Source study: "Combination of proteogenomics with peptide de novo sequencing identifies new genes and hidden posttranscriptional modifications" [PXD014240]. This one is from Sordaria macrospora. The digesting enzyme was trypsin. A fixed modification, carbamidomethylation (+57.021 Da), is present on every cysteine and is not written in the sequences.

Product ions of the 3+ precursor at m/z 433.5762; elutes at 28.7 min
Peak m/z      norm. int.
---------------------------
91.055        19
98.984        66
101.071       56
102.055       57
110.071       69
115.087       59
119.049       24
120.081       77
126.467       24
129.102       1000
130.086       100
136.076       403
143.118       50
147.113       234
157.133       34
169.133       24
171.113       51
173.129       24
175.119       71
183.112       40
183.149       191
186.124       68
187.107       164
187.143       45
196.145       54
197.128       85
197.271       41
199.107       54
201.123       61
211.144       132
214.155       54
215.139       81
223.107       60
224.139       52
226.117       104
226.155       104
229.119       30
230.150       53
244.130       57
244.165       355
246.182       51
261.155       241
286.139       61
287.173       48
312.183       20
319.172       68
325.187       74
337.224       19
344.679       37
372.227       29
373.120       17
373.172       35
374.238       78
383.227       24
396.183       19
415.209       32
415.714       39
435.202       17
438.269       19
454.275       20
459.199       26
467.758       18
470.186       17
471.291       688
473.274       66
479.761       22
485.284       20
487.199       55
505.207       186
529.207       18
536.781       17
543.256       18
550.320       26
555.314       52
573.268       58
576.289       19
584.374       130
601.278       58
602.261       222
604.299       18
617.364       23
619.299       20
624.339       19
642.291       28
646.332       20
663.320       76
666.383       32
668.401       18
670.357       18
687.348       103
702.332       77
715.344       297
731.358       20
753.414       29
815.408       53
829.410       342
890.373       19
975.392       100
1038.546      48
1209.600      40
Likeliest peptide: TKCDPIIPLNK 0.99
PTMs: only the fixed ones
Formula: C57H99N15O17S
Theoretical neutral mass: 1297.7064 Da
Mass error: +0.3 ppm
Intensity explained: 42%
Bonds covered: 8 of 10
Source protein: Heme oxygenase-like protein (SMACR_02567, A0A8S8ZVN9)
Location: 230-240
Protein's organism: Sordaria macrospora
Measured neutral mass: 1297.707 Da
Order not shown by the fragments: T1-K2, C3-D4
Peak assignments: 147.113 = y1 | 261.155 = y2 | 374.238 = y3 | 471.291 = y4 | 584.374 = y5 | 230.150 = b2 | 505.207 = b4 | 602.261 = b5 | 715.344 = b6 | 129.102 = y1-H2O | 130.086 = y1-NH3 | 244.130 = y2-NH3 | 487.199 = b4-H2O | 687.348 = a6 | 325.187 = internal PLN | 373.120 = internal CDP | 438.269 = internal IPLN